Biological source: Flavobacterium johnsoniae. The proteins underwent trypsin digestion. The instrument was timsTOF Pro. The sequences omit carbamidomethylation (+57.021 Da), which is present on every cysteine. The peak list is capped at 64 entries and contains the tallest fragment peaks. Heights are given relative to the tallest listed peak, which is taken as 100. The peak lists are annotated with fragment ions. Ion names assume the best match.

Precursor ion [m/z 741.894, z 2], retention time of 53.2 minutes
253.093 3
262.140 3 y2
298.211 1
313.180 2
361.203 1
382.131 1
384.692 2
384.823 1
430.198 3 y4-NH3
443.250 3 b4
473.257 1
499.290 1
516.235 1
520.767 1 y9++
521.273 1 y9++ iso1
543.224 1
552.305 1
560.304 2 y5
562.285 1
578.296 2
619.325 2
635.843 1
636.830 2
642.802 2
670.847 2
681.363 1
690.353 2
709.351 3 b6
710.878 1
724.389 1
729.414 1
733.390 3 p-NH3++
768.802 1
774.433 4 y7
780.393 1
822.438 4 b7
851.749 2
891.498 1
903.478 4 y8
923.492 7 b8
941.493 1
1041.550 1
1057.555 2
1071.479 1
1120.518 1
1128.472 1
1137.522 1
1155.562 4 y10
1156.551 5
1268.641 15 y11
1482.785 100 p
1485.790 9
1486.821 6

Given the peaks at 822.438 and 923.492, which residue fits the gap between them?
Between the peaks lies a gap of 101.054, matching threonine (T), for which the residue mass is 101.048.

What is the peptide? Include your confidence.
TILDHELTLNADK
Estimated probability: 0.99
Also possible: -

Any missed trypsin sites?
There are none.

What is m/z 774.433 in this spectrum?
m/z 774.433, ion y7, the last 7 residues (LTLNADK), charge 1+.

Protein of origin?
Aldose 1-epimerase (BKM63_06605, A0A1J7CLX6), residues 232 to 244 (not unique: other genes encoding it, 1).